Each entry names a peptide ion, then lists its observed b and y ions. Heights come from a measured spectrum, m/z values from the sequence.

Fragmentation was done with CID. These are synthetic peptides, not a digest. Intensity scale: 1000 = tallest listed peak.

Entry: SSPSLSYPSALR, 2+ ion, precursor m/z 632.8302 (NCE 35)
272.124 <1> [b3]
288.203 <5> [y2]
359.156 <7> [b4]
359.240 <7> [y3]
397.214 <1> [y7 2+]
446.272 <6> [y4]
453.756 <1> [y8 2+]
472.240 <36> [b5]
497.272 <1> [y9 2+]
543.325 <178> [y5]
545.798 <1000> [y10 2+]
559.272 <34> [b6]
589.314 <12> [y11 2+]
706.388 <112> [y6]
722.336 <49> [b7]
793.420 <199> [y7]
819.388 <3> [b8]
906.420 <28> [b9]
906.504 <28> [y8]
977.457 <4> [b10]
993.536 <15> [y9]
1090.542 <20> [b11]
1090.589 <20> [y10]

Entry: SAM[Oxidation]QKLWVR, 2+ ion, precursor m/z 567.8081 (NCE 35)
175.119 <136> [y1]
274.187 <142> [y2]
287.179 <5> [y4 2+]
306.112 <65> [b3]
338.178 <1> [b6 2+]
351.227 <15> [y5 2+]
415.256 <39> [y6 2+]
431.218 <15> [b7 2+]
434.170 <133> [b4]
460.267 <808> [y3]
488.773 <1000> [y7 2+]
524.292 <169> [y8 2+]
562.265 <20> [b5]
573.351 <506> [y4]
675.349 <248> [b6]
701.446 <403> [y5]
829.504 <419> [y6]
861.429 <110> [b7]
960.497 <206> [b8]
976.540 <49> [y7]

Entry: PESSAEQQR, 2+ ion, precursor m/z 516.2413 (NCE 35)
175.119 <138> [y1]
227.103 <122> [b2]
303.178 <63> [y2]
314.135 <85> [b3]
359.678 <149> [y6 2+]
401.167 <124> [b4]
403.194 <78> [y7 2+]
467.715 <390> [y8 2+]
472.204 <340> [b5]
560.279 <209> [y4]
601.246 <314> [b6]
631.316 <357> [y5]
718.348 <242> [y6]
729.305 <16> [b7]
805.380 <1000> [y7]
934.422 <95> [y8]

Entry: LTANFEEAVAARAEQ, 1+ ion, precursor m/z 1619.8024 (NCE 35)
503.257 <11> [y4]
574.294 <14> [y5]
645.331 <17> [y6]
676.330 <8> [b6]
744.400 <35> [y7]
805.373 <9> [b7]
815.437 <290> [y8]
876.410 <20> [b8]
944.480 <220> [y9]
975.478 <26> [b9]
1046.515 <26> [b10]
1073.522 <35> [y10]
1117.552 <31> [b11]
1220.591 <97> [y11]
1273.654 <207> [b12]
1334.634 <60> [y12]
1344.691 <76> [b13]
1405.671 <87> [y13]
1473.733 <1000> [b14]
1506.718 <45> [y14]

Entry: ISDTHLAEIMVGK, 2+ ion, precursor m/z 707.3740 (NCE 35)
201.123 <1> [b2]
204.134 <32> [y2]
303.203 <94> [y3]
316.150 <15> [b3]
334.174 <5> [b6 2+]
374.207 <7> [y7 2+]
417.198 <26> [b4]
430.749 <3> [y8 2+]
434.214 <156> [b8 2+]
434.243 <156> [y4]
499.279 <129> [y9 2+]
547.327 <178> [y5]
549.802 <307> [y10 2+]
554.257 <235> [b5]
556.276 <19> [b10 2+]
605.810 <13> [b11 2+]
607.316 <268> [y11 2+]
634.321 <27> [b12 2+]
650.832 <418> [y12 2+]
667.341 <351> [b6]
676.370 <243> [y6]
738.378 <98> [b7]
747.407 <644> [y7]
860.491 <1000> [y8]
867.421 <195> [b8]
980.505 <248> [b9]
997.550 <269> [y9]
1098.598 <70> [y10]
1111.545 <237> [b10]
1210.614 <298> [b11]
1213.625 <64> [y11]
1267.635 <80> [b12]
1300.657 <15> [y12]

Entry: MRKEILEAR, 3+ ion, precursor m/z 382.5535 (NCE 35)
144.578 <1> [b2 2+]
175.119 <76> [y1]
188.103 <2> [y3 2+]
208.626 <21> [b3 2+]
244.645 <154> [y4 2+]
246.156 <689> [y2]
273.147 <161> [b4 2+]
288.149 <70> [b2]
301.187 <47> [y5 2+]
329.689 <463> [b5 2+]
365.708 <24> [y6 2+]
375.199 <1000> [y3]
386.231 <17> [b6 2+]
416.244 <231> [b3]
429.756 <49> [y7 2+]
450.752 <144> [b7 2+]
486.271 <24> [b8 2+]
488.283 <934> [y4]
507.806 <65> [y8 2+]
545.286 <266> [b4]
601.367 <127> [y5]
658.370 <211> [b5]
730.409 <19> [y6]
771.455 <14> [b6]
858.504 <2> [y7]
900.497 <1> [b7]

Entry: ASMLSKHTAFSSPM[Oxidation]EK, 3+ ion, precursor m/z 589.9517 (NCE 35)
212.099 <4> [y3 2+]
260.625 <9> [y4 2+]
276.155 <46> [y2]
290.117 <107> [b3]
304.141 <15> [y5 2+]
347.657 <21> [y6 2+]
378.197 <29> [b7 2+]
403.201 <96> [b4]
421.192 <73> [y7 2+]
423.191 <48> [y3]
428.721 <326> [b8 2+]
464.239 <443> [b9 2+]
490.233 <58> [b5]
507.234 <108> [y9 2+]
520.244 <334> [y4]
537.774 <765> [b10 2+]
575.763 <194> [y10 2+]
581.290 <273> [b11 2+]
607.276 <299> [y5]
618.328 <17> [b6]
624.806 <112> [b12 2+]
639.811 <79> [y11 2+]
673.332 <42> [b13 2+]
683.327 <676> [y12 2+]
694.308 <675> [y6]
739.869 <893> [y13 2+]
746.850 <42> [b14 2+]
755.387 <74> [b7]
805.389 <691> [y14 2+]
811.371 <215> [b15 2+]
841.376 <1000> [y7]
848.905 <87> [y15 2+]
856.435 <53> [b8]
912.413 <227> [y8]
927.472 <48> [b9]
1013.461 <61> [y9]
1074.540 <6> [b10]
1150.520 <26> [y10]
1161.572 <3> [b11]
1248.604 <7> [b12]

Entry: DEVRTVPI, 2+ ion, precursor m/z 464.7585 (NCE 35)
132.102 <2> [y1]
229.155 <718> [y2]
245.077 <37> [b2]
293.190 <1> [y5 2+]
301.151 <1> [b5 2+]
328.223 <9> [y3]
342.724 <2> [y6 2+]
344.145 <7> [b3]
350.685 <9> [b6 2+]
399.211 <122> [b7 2+]
407.245 <1> [y7 2+]
429.271 <4> [y4]
500.246 <7> [b4]
585.372 <21> [y5]
601.294 <8> [b5]
684.440 <48> [y6]
700.362 <1000> [b6]
797.415 <18> [b7]

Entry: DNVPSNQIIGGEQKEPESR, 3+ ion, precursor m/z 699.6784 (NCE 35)
230.077 <47> [b2]
262.151 <1> [y2]
309.148 <1> [y5 2+]
329.146 <43> [b3]
373.196 <1> [y6 2+]
391.194 <1> [y3]
426.198 <1> [b4]
437.225 <1> [y7 2+]
488.246 <4> [y4]
501.746 <1> [y8 2+]
513.230 <1> [b5]
530.257 <1> [y9 2+]
558.768 <16> [y10 2+]
615.310 <6> [y11 2+]
617.289 <3> [y5]
627.273 <1> [b6]
671.852 <6> [y12 2+]
735.881 <5> [y13 2+]
740.873 <1> [b14 2+]
745.384 <1> [y6]
755.332 <1> [b7]
792.902 <6> [y14 2+]
805.394 <3> [b15 2+]
836.418 <28> [y15 2+]
868.416 <1> [b8]
873.442 <1> [y7]
884.945 <1000> [y16 2+]
918.442 <2> [b17 2+]
934.479 <41> [y17 2+]
961.958 <1> [b18 2+]
981.500 <2> [b9]
991.500 <1> [y18 2+]
1038.521 <1> [b10]
1116.528 <1> [y10]
1224.585 <1> [b12]
1342.696 <1> [y12]
1352.644 <1> [b13]

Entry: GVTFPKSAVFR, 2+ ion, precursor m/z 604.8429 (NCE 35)
175.119 <7> [y1]
258.145 <94> [b3]
290.166 <1> [y5 2+]
322.187 <19> [y2]
354.214 <29> [y6 2+]
359.200 <50> [b7 2+]
402.740 <269> [y7 2+]
405.213 <12> [b4]
421.256 <14> [y3]
476.274 <230> [y8 2+]
492.293 <36> [y4]
502.266 <6> [b5]
517.787 <29> [b10 2+]
526.798 <378> [y9 2+]
576.332 <23> [y10 2+]
579.325 <144> [y5]
630.361 <22> [b6]
707.420 <65> [y6]
717.393 <11> [b7]
788.430 <14> [b8]
804.473 <1000> [y7]
887.499 <16> [b9]
951.541 <83> [y8]
1034.567 <19> [b10]
1052.589 <64> [y9]

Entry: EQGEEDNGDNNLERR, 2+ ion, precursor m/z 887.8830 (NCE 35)
258.108 <2> [b2]
315.130 <15> [b3]
331.220 <95> [y2]
444.173 <63> [b4]
458.733 <40> [y7 2+]
460.263 <24> [y3]
487.244 <34> [y8 2+]
544.266 <1000> [y9 2+]
573.215 <32> [b5]
573.347 <32> [y4]
601.779 <196> [y10 2+]
666.300 <304> [y11 2+]
687.390 <39> [y5]
688.242 <123> [b6]
730.822 <46> [y12 2+]
759.332 <362> [y13 2+]
800.827 <20> [b14 2+]
801.433 <925> [y6]
802.285 <271> [b7]
823.362 <535> [y14 2+]
859.306 <39> [b8]
916.460 <8> [y7]
973.481 <66> [y8]
974.333 <282> [b9]
1087.524 <304> [y9]
1088.376 <120> [b10]
1202.419 <22> [b11]
1202.551 <22> [y10]
1315.503 <16> [b12]
1444.546 <30> [b13]
1600.647 <57> [b14]